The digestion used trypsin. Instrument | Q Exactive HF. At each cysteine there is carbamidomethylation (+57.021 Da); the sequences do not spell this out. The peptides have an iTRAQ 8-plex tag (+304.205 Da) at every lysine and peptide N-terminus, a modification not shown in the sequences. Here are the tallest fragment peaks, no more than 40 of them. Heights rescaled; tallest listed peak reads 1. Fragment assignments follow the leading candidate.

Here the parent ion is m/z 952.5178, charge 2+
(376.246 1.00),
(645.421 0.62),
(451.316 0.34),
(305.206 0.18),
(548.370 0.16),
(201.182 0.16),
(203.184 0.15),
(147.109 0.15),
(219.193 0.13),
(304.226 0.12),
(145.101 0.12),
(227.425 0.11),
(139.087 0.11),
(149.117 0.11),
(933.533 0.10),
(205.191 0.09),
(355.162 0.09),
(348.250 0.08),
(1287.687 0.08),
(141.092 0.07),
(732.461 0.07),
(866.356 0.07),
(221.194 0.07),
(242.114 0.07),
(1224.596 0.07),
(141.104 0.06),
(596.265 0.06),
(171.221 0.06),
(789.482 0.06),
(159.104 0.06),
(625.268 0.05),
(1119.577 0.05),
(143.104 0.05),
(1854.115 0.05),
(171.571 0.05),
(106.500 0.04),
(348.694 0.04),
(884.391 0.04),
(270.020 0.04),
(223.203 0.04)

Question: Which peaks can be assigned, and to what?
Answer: 451.316 [y1], 548.370 [y2], 645.421 [y3], 732.461 [y4], 789.482 [y5], 933.533 [y7], 1119.577 [y9], 1287.687 [y11], 376.246 [b1], 348.250 [a1], 242.114 [int. PGS], 355.162 [int. PAGE]

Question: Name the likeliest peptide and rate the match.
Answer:
1. APGSPAGEGSGSPPK: 99%

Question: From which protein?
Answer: Alpha-adducin (ADD1, A0A452FUX8), residues 355 to 369.

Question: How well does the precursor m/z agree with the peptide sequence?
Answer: The error is -2.6 ppm, given a calculated m/z of 952.5203.

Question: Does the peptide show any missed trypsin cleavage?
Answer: Count: 0.